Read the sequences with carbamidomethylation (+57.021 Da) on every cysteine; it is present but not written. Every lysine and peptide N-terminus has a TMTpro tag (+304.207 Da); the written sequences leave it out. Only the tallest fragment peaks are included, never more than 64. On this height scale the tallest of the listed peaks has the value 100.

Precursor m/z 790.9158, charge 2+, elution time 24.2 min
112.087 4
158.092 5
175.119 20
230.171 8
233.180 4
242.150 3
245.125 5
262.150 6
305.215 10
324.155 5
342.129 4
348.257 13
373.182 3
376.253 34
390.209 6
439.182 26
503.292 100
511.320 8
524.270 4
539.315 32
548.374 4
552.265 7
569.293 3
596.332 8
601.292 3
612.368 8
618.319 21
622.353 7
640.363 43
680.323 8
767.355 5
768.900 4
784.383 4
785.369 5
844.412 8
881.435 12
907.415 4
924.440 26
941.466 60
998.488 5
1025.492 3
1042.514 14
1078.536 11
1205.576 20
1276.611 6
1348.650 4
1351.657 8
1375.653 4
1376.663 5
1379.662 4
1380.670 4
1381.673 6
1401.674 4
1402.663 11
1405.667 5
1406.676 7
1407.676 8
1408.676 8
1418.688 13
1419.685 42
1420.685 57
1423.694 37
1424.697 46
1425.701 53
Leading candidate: AYTPPEDLQSR - very strong
Monoisotopic mass: 1579.8167 Da | Error: +0.2 ppm | Backbone bonds with an ion: 9 of 10 | Protein match: Large ribosomal subunit protein mL50 (MRPL50, Q8N5N7) | Organism: Homo sapiens | Precursor neutral mass: 1579.817 Da
Annotated peaks: 503.292 y(4) | 941.466 y(8) | 640.363 b(3) | 376.253 b(1) | 539.315 b(2) | 439.182 internal-PPED | 924.440 y(8)-NH3 | 618.319 y(5) | 1205.576 y(10) | 175.119 y(1) | 1042.514 y(9) | 348.257 a(1) | 1078.536 b(7) | 305.215 tag ion | 844.412 y(7) | 612.368 a(3) | 680.323 internal-PPEDLQ | 511.320 a(2) | 622.353 b(3)-H2O | 552.265 internal-PPEDL | 262.150 y(2) | 390.209 y(3) | 158.092 y(1)-NH3 | 324.155 internal-PPE | 245.125 y(2)-NH3 | 342.129 internal-PED | 112.087 imm. R-NH3 | 242.150 internal-LQ | 601.292 y(5)-NH3 | 373.182 y(3)-NH3 | 1025.492 y(9)-NH3

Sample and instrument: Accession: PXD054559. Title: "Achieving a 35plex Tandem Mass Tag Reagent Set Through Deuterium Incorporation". Sample organism: Homo sapiens. Cell lysis in 8 M urea/EPPS, reduction (TCEP), alkylation (iodoacetamide), chloroform-methanol precipitation, Lys-C/trypsin digestion, TMTpro/TMTproD labelling with bridge channel, pooling, Sep-Pak desalting; Orbitrap Exploris 480 / Eclipse LC-MS/MS. Conditions of this sample: material: cells. For digestion, trypsin was used. Precursors were fragmented using HCD.